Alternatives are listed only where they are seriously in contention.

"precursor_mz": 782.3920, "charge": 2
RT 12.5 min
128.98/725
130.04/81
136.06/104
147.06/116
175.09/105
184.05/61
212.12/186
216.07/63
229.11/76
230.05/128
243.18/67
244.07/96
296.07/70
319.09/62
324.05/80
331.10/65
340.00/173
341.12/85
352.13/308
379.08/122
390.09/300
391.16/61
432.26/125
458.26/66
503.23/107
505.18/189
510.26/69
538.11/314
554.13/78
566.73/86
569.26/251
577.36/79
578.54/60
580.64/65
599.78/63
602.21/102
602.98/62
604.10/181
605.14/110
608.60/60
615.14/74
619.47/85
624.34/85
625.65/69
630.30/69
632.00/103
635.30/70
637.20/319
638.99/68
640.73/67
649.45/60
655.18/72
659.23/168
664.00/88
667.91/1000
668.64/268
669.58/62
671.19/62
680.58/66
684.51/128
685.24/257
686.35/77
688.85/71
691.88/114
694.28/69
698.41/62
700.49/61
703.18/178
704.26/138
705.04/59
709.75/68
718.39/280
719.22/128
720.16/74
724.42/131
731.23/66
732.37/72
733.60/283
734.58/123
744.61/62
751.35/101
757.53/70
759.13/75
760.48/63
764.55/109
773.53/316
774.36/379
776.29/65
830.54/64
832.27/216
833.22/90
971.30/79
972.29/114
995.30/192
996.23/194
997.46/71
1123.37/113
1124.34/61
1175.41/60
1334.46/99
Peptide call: KTPNQYEVVDASGR [very strong]
Modifications: none | Molecular formula: C66H106N20O24 | Calculated mass: 1562.7689 Da | Precursor mass error: +0.4 ppm | From protein: Smrter, isoform G (Smr, M9PGZ8) | Protein positions: 3429-3442 | Taxon: Drosophila melanogaster | Residues the ladder does not order: S12-G13
Annotated peaks: 667.91 -> y12++; 774.36 -> precursor-NH3++; 773.53 -> precursor-H2O++; 352.13 -> y7++; 390.09 -> y4; 718.39 -> y13++; 685.24 -> y7-H2O; 569.26 -> b5; 832.27 -> y8; 995.30 -> y9; 505.18 -> y5; 212.12 -> b2-H2O; 604.10 -> y6; 703.18 -> y7; 230.05 -> b2; 1123.37 -> y10; 175.09 -> y1; 136.06 -> imm(Y); 1334.46 -> y12; 833.22 -> y8 isotope; 619.47 -> y11++; 686.35 -> y7-H2O isotope; 732.37 -> b6; 319.09 -> y3; 391.16 -> y4 isotope; 1124.34 -> y10 isotope

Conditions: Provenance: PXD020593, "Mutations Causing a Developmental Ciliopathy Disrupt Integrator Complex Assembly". The study's record names Drosophila melanogaster and Homo sapiens. enzyme=trypsin. Acquired on Orbitrap Fusion. Fragments were measured at unit resolution, so match them within 0.5 m/z.